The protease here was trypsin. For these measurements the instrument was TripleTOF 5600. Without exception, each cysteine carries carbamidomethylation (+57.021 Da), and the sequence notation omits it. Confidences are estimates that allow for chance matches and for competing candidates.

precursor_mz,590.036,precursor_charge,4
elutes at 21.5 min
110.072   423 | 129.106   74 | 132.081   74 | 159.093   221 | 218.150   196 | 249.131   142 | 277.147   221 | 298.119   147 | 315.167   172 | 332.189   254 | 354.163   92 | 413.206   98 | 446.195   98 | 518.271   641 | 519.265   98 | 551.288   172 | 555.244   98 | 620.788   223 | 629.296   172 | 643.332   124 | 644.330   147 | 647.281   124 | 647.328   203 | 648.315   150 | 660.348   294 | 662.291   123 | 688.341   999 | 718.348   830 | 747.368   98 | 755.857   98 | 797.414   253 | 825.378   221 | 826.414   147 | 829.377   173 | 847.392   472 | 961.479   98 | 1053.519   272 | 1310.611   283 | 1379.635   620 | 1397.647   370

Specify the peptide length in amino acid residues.
Length: 20 residues.

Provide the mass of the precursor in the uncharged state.
The value is 2356.115 Da, the product of (m/z − 1.00728) and 4.

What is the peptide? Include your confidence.
RHWAHHLDEGASLEAEWNAK (0.99)

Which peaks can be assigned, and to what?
{"688.341": "b5", "718.348": "y6", "518.271": "y4", "1379.635": "b12-H2O", "847.392": "y7", "110.072": "imm(H)", "1397.647": "b12", "660.348": "a5", "1310.611": "b11", "1053.519": "b8", "332.189": "y3", "159.093": "imm(W)", "218.150": "y2", "829.377": "y7-H2O", "315.167": "y3-NH3", "551.288": "b4", "629.296": "y5-H2O", "413.206": "b6(2+)", "747.368": "b13-NH3(2+)", "755.857": "b13(2+)"}

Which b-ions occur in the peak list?
b4, b5, b6, b8, b11, b12 and b13.

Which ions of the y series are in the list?
y2, y3, y4, y6 and y7.